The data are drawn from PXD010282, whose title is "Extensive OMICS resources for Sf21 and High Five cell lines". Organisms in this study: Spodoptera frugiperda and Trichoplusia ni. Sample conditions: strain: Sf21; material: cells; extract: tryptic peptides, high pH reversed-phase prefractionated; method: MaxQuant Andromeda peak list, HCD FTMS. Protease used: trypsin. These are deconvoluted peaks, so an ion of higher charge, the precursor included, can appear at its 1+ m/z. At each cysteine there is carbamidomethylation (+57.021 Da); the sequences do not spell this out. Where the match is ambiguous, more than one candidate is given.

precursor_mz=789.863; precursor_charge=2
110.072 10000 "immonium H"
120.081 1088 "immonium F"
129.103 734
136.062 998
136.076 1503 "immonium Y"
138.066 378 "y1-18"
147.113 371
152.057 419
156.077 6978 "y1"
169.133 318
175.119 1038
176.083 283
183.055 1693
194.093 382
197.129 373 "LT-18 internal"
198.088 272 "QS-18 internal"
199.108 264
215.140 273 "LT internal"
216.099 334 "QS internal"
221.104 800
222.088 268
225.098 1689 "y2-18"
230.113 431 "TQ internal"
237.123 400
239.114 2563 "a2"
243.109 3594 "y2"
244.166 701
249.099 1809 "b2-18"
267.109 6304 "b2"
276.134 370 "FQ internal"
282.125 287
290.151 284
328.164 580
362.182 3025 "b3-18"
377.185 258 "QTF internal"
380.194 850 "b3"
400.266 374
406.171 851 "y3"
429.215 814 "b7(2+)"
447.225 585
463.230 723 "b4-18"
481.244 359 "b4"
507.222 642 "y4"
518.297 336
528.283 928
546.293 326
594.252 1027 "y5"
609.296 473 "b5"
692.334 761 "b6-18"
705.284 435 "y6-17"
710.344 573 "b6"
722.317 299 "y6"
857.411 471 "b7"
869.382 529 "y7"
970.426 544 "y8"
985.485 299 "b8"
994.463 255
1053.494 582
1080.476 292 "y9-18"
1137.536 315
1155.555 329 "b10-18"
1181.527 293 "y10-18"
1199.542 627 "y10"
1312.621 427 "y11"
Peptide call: HELTQTFQSTYSH - 99%
Mods: none; Formula: C69H99N19O24; Cleavages seen: 11 of 12; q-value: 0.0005; Measured neutral mass: 1577.711 Da; Peptide ends: one end was not made by the enzyme; Order taken from the database: H1-E2